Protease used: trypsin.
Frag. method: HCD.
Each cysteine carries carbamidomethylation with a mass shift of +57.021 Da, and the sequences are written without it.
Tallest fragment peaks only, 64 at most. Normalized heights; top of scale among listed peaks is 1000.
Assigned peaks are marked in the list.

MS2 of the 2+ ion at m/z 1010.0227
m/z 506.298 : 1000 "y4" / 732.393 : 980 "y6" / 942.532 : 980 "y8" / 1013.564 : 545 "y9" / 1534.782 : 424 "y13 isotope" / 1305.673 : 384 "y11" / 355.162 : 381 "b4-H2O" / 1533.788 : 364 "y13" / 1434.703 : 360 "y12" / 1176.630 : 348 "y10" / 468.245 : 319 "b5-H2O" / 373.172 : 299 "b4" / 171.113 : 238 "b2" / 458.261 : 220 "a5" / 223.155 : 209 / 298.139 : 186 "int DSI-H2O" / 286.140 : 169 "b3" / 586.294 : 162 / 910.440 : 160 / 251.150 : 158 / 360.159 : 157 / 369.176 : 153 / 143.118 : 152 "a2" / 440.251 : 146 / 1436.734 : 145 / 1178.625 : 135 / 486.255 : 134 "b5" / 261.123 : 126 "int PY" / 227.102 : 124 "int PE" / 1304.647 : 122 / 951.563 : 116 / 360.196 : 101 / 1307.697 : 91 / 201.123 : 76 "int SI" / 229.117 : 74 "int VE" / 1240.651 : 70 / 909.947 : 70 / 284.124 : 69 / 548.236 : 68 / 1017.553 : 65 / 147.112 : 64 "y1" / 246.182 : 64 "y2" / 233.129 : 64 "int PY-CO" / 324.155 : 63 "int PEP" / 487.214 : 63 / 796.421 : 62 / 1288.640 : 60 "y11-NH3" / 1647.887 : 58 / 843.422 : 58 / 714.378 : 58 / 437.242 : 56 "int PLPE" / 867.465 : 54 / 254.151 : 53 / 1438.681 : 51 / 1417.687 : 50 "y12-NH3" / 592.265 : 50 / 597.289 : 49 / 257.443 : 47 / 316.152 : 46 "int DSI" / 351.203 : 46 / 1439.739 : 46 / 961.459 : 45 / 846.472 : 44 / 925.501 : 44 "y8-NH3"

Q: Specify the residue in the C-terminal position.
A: K, lysine.

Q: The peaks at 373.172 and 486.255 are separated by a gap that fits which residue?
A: Spacing 113.083 -> leucine or isoleucine (L/I), residue mass 113.084.

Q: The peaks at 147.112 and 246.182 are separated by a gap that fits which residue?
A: Peak-to-peak difference 99.070; matches valine (V), residue mass 99.068.

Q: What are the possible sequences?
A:
1. AVDSIVEEYAPLPEPYVK (0.99)